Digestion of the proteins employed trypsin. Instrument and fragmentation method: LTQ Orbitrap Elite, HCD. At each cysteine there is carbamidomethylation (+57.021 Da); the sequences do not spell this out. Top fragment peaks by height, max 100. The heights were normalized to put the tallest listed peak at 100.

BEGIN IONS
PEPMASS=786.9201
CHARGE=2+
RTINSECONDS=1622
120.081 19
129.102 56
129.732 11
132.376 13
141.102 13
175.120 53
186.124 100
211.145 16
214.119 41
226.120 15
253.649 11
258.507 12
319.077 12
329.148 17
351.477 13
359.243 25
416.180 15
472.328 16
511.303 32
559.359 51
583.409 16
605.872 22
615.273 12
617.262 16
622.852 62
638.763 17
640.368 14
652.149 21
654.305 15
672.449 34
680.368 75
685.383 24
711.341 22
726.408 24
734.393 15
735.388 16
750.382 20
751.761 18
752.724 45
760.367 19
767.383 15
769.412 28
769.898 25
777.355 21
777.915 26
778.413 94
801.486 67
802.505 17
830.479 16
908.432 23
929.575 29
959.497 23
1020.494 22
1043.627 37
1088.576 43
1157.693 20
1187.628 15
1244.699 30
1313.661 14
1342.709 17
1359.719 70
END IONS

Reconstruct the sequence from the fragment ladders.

Precursor: m/z 786.9201; charge: 2+; neutral mass: 1571.826 Da.

y series from the C-terminal end, starting value H2O + H+ (19.018):
y1 175.120: +156.102 = R
y3 359.243: +184.123 = a gap that may be A + L/I (this step gives no order)
y4 472.328: +113.085 = L/I
y5 559.359: +87.031 = S
y6 672.449: +113.090 = L/I
y7 801.486: +129.037 = E
y8 929.575: +128.089 = K
y9 1043.627: +114.052 = N
y11 1244.699: +201.072 = a gap that may be N + S (this step gives no order)
y12 1359.719: +115.020 = D
Delta mass, final y ion to intact peptide (MH+): 213.11 = a gap that may be G + R, or N + V (this step gives no order)

b series, N-terminal end first, starting from the mass of a proton (1.007):
b2 214.119: +213.112 = a gap that may be G + R, or N + V (this step gives no order)
b3 329.148: +115.029 = D
b4 416.180: +87.032 = S

Joining the ladders at b 416.180 and y 1043.627: 114.03 = N

Partial sequence: <gap 213.112>DSNNKELSL<gap 184.123>R. Each L may be isoleucine.

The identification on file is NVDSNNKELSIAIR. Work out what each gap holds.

213.112: NV, 213.111 by calculation
184.123: AI, 184.121 by calculation
Peptide mass: 1571.827 Da (calculated).

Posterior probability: 0.99
Assignments: y1 at 175.12, a2 at 186.12, b2 at 214.12, b3 at 329.15, y3 at 359.24, b4 at 416.18, y4 at 472.33, y5 at 559.36, y11^2+ at 622.85, y6 at 672.45, y12^2+ at 680.37, precursor-H2O^2+ at 777.92, precursor-NH3^2+ at 778.41, y7 at 801.49, y8 at 929.58, y9 at 1043.63, y11 at 1244.70, y12-NH3 at 1342.71, y12 at 1359.72